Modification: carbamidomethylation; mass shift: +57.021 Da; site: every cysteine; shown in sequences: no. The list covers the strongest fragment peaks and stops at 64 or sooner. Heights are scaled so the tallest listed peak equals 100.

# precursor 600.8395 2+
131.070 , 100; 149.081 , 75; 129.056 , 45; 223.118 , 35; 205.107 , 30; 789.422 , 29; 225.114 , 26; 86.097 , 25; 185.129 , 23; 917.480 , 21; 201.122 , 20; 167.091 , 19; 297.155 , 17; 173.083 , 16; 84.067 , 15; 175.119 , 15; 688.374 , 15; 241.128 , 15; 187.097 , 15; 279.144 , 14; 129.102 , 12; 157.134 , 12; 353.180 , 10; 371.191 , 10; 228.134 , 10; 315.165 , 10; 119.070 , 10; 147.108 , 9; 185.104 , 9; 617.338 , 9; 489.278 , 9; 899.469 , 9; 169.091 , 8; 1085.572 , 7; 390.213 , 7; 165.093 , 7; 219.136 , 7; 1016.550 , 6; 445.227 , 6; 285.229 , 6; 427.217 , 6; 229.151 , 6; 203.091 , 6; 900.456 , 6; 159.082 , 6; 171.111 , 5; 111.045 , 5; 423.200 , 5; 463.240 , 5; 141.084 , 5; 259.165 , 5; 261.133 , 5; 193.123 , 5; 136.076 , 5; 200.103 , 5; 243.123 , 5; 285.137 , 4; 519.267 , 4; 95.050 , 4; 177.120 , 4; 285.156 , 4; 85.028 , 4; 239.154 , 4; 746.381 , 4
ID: IAVQTAQSGGLR
Assignment confidence: 0.99
Runners-up: n/a
Molecular formula: C50H89N17O17
Calculated monoisotopic mass: 1199.6622 Da
Mass error: +1.8 ppm
Matched intensity: 23%
Protein match: CCHC-type domain-containing protein (LOC112278274, A0A7I4D283)
Observed mass: 1199.664 Da
Order not fixed by the main ion series: I1-A2, S8-L11
Fragment assignments: 86.097: immonium L/I; 157.134: a2; 175.119: y1; 185.129: b2; 228.134: internal-GGL; 315.165: internal-SGGL; 489.278: y5; 617.338: y6; 688.374: y7; 789.422: y8; 899.469: y9-18; 900.456: y9-17; 917.480: y9; 1016.550: y10

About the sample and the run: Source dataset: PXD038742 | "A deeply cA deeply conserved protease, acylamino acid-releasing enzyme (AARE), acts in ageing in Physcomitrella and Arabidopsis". The study examines the role of acylamino acid-releasing enzymes (AARE), proteases acting on oxidized proteins, in plant ageing in the moss Physcomitrella and in Arabidopsis. Proteomics here covers immunoprecipitations of Citrine-tagged PpAARE isoforms from Physcomitrella protonema to identify the tagged protein and its interaction partners, including other AARE isoforms. Sample details: organism: Physcomitrella patens. Protein cleavage by trypsin. Tandem mass spectra were obtained on Q Exactive.